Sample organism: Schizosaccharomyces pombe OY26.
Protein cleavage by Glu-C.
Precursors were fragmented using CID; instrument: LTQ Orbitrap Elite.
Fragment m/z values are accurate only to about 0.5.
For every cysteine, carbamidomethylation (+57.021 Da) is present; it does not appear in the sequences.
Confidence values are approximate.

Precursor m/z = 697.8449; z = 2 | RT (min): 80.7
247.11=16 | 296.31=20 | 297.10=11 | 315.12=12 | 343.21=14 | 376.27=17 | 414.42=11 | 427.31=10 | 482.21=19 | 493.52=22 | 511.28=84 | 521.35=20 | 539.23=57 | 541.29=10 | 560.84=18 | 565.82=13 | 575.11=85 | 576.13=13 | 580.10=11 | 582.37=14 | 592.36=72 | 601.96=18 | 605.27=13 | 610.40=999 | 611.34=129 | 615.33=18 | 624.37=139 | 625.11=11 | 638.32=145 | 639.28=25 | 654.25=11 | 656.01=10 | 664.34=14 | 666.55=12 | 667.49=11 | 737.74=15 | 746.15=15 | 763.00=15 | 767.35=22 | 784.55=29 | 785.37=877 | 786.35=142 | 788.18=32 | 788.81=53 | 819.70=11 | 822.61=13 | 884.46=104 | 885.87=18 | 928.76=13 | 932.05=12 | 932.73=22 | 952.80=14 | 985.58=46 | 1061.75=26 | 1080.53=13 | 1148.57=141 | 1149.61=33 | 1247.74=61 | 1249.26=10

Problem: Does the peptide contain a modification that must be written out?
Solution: No, nothing to report.

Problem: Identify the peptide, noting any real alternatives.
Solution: KDAPVVPDYYVE
Certainty: confident
Could also be: nothing close

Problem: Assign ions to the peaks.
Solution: 610.40 is b6, 785.37 is y6, 786.35 is y6 iso1, 1148.57 is b10, 624.37 is b11^2, 611.34 is b6 iso1, 884.46 is y7, 575.11 is b10^2, 511.28 is b5, 592.36 is b6-H2O, 1247.74 is b11, 985.58 is b9, 1149.61 is b10 iso1, 767.35 is y6-H2O

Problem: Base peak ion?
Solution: The peak at m/z 610.40 is the ion b6, which here means the first 6 residues (KDAPVV), charge 1+.

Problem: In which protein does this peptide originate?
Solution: 4-nitrophenylphosphatase (pho2, Q00472), residues 278 to 289.

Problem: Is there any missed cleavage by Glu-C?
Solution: No, none.